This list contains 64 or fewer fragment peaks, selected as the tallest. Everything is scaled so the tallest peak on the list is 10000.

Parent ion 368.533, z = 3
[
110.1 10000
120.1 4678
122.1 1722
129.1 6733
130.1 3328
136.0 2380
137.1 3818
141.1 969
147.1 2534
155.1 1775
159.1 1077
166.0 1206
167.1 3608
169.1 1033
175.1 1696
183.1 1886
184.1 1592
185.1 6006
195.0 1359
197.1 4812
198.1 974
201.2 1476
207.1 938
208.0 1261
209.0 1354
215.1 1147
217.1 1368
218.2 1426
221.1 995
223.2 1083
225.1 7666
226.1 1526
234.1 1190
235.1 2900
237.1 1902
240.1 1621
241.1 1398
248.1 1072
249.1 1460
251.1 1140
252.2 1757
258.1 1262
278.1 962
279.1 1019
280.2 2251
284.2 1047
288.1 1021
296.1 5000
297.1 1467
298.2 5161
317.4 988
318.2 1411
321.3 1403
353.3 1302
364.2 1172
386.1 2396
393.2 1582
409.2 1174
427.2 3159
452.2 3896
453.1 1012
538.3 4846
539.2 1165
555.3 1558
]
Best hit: SHAVGPQEIR[Label:13C(6)15N(4)]
Confidence: 99%
Modified residues: a heavy SILAC label on R10
Molecular formula: C40[13C]6H76N12[15N]4O15
Calculated monoisotopic mass: 1102.5759 Da
Explained intensity: 39%
Backbone bonds with an ion: 7 of 9
Source protein: ATP-dependent DNA helicase DDX31 (DDX31, Q9H8H2)
Observed mass: 1102.577 Da
Fragment assignments:
- 110.1: imm. H
- 225.1: b2
- 185.1: y1
- 298.2: y2
- 296.1: b3
- 197.1: a2
- 452.2: b5
- 167.1: y1-H2O
- 427.2: y3
- 280.2: y2-H2O
- 555.3: y4
- 453.1: b5 13C
- 278.1: b3-H2O or y4^2
- 207.1: b2-H2O

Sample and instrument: Species sampled: Homo sapiens. The peptides were measured on Orbitrap Fusion. MS2 resolution: low (0.5 m/z tolerance).